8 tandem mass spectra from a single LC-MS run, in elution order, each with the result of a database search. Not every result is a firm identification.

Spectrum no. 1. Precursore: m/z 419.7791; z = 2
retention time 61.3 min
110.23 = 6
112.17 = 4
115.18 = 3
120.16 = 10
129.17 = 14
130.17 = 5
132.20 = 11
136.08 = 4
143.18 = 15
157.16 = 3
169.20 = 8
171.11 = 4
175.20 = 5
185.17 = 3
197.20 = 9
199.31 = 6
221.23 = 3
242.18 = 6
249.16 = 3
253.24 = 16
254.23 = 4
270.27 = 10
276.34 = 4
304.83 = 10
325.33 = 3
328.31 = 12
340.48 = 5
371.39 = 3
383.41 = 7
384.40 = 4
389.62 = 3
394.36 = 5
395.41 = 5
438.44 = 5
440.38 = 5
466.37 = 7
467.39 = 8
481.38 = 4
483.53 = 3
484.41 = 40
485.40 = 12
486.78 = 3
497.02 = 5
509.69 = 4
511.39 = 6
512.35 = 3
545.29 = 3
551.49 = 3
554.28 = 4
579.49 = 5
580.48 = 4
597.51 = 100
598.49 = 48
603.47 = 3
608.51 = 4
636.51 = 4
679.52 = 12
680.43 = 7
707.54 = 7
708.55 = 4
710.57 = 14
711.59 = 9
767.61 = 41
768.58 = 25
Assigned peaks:
129.17  b2
132.20  y1
242.18  b3
304.83  b6^2+
328.31  y3
467.39  y4-NH3
484.41  y4
485.40  y4 iso1
511.39  b5
579.49  y5-H2O
597.51  y5
598.49  y5 iso1
608.51  b6
679.52  a7
707.54  b7
708.55  b7 iso1
710.57  y6
767.61  y7
768.58  y7 iso1
Possible peptides:
  AGIIRPVL (near certain)

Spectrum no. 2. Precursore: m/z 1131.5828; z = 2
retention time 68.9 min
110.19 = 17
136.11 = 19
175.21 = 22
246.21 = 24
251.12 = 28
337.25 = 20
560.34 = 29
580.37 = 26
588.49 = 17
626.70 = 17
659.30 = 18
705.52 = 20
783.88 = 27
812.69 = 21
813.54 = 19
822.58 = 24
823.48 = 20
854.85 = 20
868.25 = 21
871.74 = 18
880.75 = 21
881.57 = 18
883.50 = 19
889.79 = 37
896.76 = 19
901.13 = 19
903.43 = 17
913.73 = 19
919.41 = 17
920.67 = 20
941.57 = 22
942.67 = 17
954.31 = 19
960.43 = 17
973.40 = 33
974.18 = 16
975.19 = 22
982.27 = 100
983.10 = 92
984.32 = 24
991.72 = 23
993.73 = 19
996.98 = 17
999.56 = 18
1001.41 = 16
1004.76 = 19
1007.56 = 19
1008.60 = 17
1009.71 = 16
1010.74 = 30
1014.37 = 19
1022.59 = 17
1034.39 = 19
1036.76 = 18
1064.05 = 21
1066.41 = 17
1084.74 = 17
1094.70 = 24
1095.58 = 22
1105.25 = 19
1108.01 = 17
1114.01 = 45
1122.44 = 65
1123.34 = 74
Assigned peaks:
110.19  imm H
136.11  imm Y
175.21  y1
337.25  b3-H2O
580.37  b5-NH3
588.49  y4
812.69  y6
941.57  y7
942.67  y7 iso1
954.31  y16^2+
1010.74  y17^2+
1022.59  y8-H2O
1036.76  b9
1122.44  parent-H2O^2+
Possible peptides:
  QLLNQVWGPNAVEHSHYLR with an M+1 precursor (very likely)
  QLLN[Deamidated]QVWGPNAVEHSHYLR (long shot)

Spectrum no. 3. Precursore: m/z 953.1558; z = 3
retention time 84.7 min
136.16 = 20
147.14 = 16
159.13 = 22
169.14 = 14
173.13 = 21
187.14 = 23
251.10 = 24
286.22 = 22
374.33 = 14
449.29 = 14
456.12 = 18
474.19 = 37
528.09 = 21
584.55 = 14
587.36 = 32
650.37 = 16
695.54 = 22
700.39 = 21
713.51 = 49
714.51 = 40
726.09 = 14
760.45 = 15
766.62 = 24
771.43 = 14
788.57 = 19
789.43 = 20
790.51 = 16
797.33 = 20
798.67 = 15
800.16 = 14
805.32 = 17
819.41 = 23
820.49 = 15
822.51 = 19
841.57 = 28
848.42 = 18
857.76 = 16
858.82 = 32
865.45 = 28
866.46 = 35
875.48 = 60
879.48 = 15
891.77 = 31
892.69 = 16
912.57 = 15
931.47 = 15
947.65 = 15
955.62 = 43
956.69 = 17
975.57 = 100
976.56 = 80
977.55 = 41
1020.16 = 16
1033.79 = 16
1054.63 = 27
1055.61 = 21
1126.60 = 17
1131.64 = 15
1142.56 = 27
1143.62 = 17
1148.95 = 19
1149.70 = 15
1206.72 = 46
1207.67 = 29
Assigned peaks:
136.16  imm Y
147.14  y1
159.13  a2
169.14  b2-H2O
187.14  b2
286.22  b3
374.33  y3
449.29  b4
528.09  y9^2+
584.55  y10^2+
695.54  b13^2+
713.51  y6
789.43  b15^2+
841.57  y7
931.47  b8
955.62  y8
956.69  y8 iso1
1054.63  y9
1055.61  y9 iso1
1148.95  y21^2+
Possible peptides:
  SVVYICEHNTN[+0.9840]GAMGIIVNKPLENLK (likely)
  SVVYICEHN[+0.9840]TNGAMGIIVNKPLENLK (long shot)

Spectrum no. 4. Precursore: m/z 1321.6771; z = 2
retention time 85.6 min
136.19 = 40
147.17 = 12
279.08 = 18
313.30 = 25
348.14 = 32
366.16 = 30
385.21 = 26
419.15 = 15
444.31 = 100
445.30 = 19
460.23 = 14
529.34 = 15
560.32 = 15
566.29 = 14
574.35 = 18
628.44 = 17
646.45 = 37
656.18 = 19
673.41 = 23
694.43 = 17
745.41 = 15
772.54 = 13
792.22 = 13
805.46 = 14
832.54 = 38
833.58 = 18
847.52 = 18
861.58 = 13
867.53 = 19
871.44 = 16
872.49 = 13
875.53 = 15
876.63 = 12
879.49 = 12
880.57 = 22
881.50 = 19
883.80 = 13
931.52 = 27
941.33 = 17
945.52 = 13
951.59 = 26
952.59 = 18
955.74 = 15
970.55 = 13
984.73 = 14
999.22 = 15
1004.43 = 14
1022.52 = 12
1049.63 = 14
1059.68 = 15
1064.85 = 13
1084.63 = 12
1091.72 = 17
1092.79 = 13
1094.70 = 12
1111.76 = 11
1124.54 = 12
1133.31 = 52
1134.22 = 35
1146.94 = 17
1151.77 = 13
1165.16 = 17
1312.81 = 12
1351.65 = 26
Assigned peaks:
313.30  b3
444.31  y4
445.30  y4 iso1
460.23  b4
574.35  b5
646.45  y6
673.41  b6
745.41  y7
772.54  b7
792.22  y15^2+
832.54  y8
833.58  y8 iso1
931.52  y9
970.55  b9-H2O
1059.68  b10
1091.72  y21^2+
1165.16  y22^2+
Possible peptides:
  IAQFNVVSEAHNEGTIVSVSDGVIR with an M+1 precursor (toss-up)
  IAQFNVVSEAHN[Deamidated]EGTIVSVSDGVIR (long shot)

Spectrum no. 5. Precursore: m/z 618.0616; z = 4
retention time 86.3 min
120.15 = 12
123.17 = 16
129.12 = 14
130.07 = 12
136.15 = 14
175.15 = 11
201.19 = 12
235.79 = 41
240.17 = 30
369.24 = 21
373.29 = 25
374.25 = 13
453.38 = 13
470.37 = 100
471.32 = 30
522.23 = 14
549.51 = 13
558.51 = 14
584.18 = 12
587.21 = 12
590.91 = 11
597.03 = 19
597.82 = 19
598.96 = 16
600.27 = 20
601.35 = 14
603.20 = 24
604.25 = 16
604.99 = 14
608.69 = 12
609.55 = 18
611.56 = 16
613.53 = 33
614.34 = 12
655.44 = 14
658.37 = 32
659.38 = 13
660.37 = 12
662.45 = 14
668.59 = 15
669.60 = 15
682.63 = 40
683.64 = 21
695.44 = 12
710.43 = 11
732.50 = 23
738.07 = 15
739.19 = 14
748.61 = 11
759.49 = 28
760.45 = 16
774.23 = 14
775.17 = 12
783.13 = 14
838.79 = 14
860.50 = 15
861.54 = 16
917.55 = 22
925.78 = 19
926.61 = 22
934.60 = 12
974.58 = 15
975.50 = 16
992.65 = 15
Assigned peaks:
120.15  imm F
175.15  y1
235.79  y4^2+
240.17  b2-NH3
369.24  b3-NH3
373.29  y3
470.37  y4
471.32  y4 iso1
658.37  y6
659.38  y6 iso1
682.63  b11-H2O^2+
748.61  y13^2+
759.49  y7
760.45  y7 iso1
860.50  b7
861.54  y15^2+
934.60  b16^2+
974.58  y9
992.65  y17^2+
Possible peptides:
  QQEVFDLIRDHISQTGMPPTR with an M+1 precursor (likely)

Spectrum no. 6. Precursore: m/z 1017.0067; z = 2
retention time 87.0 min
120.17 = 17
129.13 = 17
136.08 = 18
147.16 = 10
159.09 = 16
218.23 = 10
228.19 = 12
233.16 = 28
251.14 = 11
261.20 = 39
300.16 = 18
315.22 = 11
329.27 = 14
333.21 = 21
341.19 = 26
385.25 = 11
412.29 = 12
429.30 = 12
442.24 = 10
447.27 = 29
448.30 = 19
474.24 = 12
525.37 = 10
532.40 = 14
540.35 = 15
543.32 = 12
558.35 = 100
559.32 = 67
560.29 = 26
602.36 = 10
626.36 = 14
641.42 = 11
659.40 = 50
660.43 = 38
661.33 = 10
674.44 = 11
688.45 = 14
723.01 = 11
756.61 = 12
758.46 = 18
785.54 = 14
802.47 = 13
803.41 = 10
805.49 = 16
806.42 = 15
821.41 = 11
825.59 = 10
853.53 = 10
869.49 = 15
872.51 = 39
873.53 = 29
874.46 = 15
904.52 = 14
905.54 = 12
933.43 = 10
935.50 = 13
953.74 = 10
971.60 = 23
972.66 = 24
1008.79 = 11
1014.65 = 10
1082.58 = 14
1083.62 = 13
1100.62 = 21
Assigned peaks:
129.13  y1-H2O
147.16  y1
218.23  y2
233.16  a2
261.20  b2
315.22  y3-H2O or b3-NH3
333.21  y3
429.30  b4-H2O
447.27  b4
532.40  a5
540.35  y5-H2O
558.35  y5
641.42  y6-H2O
659.40  y6
688.45  b6
758.46  y7
802.47  b7
933.43  b8
972.66  y9
1082.58  y10-H2O
1100.62  y10
Possible peptides:
  FLADIQNMQVN[Deamidated]VTPQDAK (toss-up)
  FLADIQNMQ[Deamidated]VNVTPQDAK (long shot)
  FLADIQNMQVNVTPQDAK with an M+1 precursor (long shot)

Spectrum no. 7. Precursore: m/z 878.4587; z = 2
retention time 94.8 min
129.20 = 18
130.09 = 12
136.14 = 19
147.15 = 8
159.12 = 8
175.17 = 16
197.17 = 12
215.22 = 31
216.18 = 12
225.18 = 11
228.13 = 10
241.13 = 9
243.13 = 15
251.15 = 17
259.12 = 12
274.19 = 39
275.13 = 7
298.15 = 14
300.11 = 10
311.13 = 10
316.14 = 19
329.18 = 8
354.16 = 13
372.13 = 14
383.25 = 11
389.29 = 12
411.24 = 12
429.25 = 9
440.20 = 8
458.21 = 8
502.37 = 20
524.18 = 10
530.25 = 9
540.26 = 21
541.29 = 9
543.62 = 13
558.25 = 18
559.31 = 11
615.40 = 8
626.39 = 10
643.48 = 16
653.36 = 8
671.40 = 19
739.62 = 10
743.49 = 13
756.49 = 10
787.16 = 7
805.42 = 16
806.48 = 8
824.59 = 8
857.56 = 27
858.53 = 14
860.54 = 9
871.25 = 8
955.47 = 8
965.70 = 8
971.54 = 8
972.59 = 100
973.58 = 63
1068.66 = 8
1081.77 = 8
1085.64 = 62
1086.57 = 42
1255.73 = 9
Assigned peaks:
175.17  y1
215.22  a2
225.18  b2-H2O
243.13  b2
274.19  y2
354.16  b3-H2O
372.13  b3
389.29  y3
502.37  y4
530.25  a5
540.26  b5-H2O
541.29  b5-H2O iso1
543.62  y9^2+
558.25  b5
615.40  y5
653.36  b6-H2O
671.40  b6
743.49  y6
756.49  a7
858.53  y7
955.47  y8-NH3
972.59  y8
973.58  y8 iso1
1068.66  y9-NH3
1085.64  y9
1086.57  y9 iso1
1255.73  y11
Possible peptides:
  EIEEGLINN[Deamidated]QILDVR (toss-up)
  EIEEGLIN[Deamidated]NQILDVR (toss-up)

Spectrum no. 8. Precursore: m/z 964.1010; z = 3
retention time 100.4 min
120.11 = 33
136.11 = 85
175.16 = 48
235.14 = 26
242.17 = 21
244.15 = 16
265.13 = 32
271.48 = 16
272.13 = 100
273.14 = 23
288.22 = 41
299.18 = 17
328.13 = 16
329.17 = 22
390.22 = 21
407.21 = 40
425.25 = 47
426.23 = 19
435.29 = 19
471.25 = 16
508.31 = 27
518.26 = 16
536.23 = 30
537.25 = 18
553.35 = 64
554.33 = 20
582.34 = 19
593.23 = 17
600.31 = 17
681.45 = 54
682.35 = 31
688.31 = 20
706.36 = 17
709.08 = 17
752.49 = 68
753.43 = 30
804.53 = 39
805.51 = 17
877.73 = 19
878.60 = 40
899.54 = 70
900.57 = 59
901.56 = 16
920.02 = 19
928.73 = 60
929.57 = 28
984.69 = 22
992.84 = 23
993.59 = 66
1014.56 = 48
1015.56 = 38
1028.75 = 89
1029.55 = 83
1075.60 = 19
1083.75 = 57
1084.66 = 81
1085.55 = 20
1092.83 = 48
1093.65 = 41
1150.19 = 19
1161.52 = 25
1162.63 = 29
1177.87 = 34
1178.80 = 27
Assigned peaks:
120.11  imm F
136.11  imm Y
175.16  y1
244.15  a3
272.13  b3
288.22  y2
407.21  y3-H2O or a4
425.25  y3
435.29  b4
518.26  b5-H2O
536.23  b5
553.35  y4
554.33  y4 iso1
593.23  b6
681.45  y5
682.35  y5 iso1
688.31  b7-H2O
706.36  b7
752.49  y6
753.43  y6 iso1
804.53  y13^2+
899.54  y7
928.73  y15^2+
992.84  y16^2+
1014.56  y8
1015.56  y8 iso1
1028.75  y17^2+
1092.83  y18^2+
1161.52  y9
1177.87  y20^2+
Possible peptides:
  GDVYTGLQAETFSEDDFDFAQQHLR with an M+1 precursor (long shot)
  GDVYTGLQAETFSEDDFDFAQQ[Deamidated]HLR (long shot)
  GDVYTGLQAETFSEDDFDFAQ[Deamidated]QHLR (long shot)

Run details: Cleavage enzyme: trypsin. Instrument: Orbitrap Fusion, HCD. Low-resolution MS/MS; allow 0.5 m/z on fragment masses.